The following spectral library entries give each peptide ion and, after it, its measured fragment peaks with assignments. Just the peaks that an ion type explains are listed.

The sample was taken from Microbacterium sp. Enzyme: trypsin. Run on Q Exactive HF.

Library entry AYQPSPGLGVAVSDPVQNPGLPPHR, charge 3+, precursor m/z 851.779
(175.119 | 17) y(1)+
(185.092 | 6) internal PS
(207.113 | 74) a(2)+
(228.134 | 4) internal VQ
(235.108 | 40) b(2)+
(268.166 | 9) internal PGL
(292.130 | 13) internal YQ
(325.187 | 12) internal PVQ
(363.166 | 22) b(3)+
(409.231 | 8) y(3)+
(424.257 | 15) internal PGLGV
(439.231 | 4) internal PVQN
(452.253 | 6) internal PSPGL
(489.259 | 5) y(4)-NH3+
(495.289 | 10) internal PGLGVA
(506.283 | 100) y(4)+
(619.367 | 4) y(5)+
(676.390 | 4) y(6)+
(773.441 | 43) y(7)+
(887.485 | 16) y(8)+
(1015.546 | 10) y(9)+
(1211.664 | 47) y(11)+
(1326.694 | 6) y(12)+
(1413.716 | 19) y(13)+
(1512.796 | 8) y(14)+
(1513.791 | 9) y(14)+ 13C
(1583.824 | 11) y(15)+
(1584.833 | 13) y(15)+ 13C
(1739.915 | 5) y(17)+
(1740.915 | 7) y(17)+ 13C
Assignment confidence: confident, 99%

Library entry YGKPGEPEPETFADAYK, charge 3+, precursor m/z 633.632
(136.076 | 100) immonium Y
(147.112 | 23) y(1)+
(221.093 | 4) b(2)+
(284.124 | 40) internal PGE
(310.175 | 12) y(2)+
(328.151 | 6) internal PET
(349.187 | 6) b(3)+
(381.216 | 11) y(3)+
(412.221 | 5) internal KPGE
(496.240 | 12) y(4)+
(510.220 | 20) internal PGEPE
(521.249 | 5) y(9)++
(567.276 | 20) y(5)+
(661.286 | 4) internal PETFAD
(714.342 | 17) y(6)+
(815.392 | 45) y(7)+
(858.402 | 32) b(8)+
(926.440 | 6) y(8)-H2O+
(944.426 | 21) y(8)+
(1023.474 | 5) y(9)-H2O+
(1041.483 | 63) y(9)+
Assignment confidence: confident, 98%

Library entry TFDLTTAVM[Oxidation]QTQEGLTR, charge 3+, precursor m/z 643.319
(175.119 | 72) y(1)+
(221.128 | 100) a(2)+
(249.124 | 16) b(2)+
(272.161 | 6) internal TAV
(276.167 | 9) y(2)+
(364.149 | 24) b(3)+
(446.272 | 23) y(4)+
(575.315 | 10) y(5)+
(703.371 | 22) y(6)+
(804.421 | 9) y(7)+
(932.473 | 15) y(8)+
(1079.521 | 7) y(9)+
Assignment confidence: confident, 99%